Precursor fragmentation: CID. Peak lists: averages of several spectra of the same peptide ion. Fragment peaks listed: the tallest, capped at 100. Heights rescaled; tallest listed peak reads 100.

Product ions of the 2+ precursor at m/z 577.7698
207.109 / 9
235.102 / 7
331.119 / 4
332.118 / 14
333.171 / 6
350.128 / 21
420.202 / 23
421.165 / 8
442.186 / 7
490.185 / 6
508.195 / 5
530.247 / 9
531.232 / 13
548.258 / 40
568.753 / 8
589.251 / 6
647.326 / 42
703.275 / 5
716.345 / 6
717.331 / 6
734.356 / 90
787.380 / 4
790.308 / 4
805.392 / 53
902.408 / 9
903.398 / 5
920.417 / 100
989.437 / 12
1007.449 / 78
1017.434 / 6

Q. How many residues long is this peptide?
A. It contains 11 residues.

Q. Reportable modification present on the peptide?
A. No reportable modification.

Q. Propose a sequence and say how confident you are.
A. FSDASVQSDAK
Reliability: 0.99

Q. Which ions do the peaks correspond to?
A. 333.171: y3 | 420.202: y4 | 548.258: y5 | 647.326: y6 | 734.356: y7 | 805.392: y8 | 920.417: y9 | 1007.449: y10 | 235.102: b2 | 350.128: b3 | 421.165: b4 | 508.195: b5 | 530.247: y5-H2O | 531.232: y5-NH3 | 716.345: y7-H2O | 787.380: y8-H2O | 902.408: y9-H2O | 903.398: y9-NH3 | 989.437: y10-H2O | 332.118: b3-H2O | 490.185: b5-H2O | 589.251: b6-H2O | 207.109: a2 | 568.753: precursor-H2O++ | 331.119: internal-QSD

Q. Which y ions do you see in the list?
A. y3, y4, y5, y6, y7, y8, y9 and y10.

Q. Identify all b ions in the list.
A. b2, b3, b4 and b5.

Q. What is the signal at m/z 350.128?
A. m/z 350.128, ion b3, the first 3 residues (FSD), charge 1+.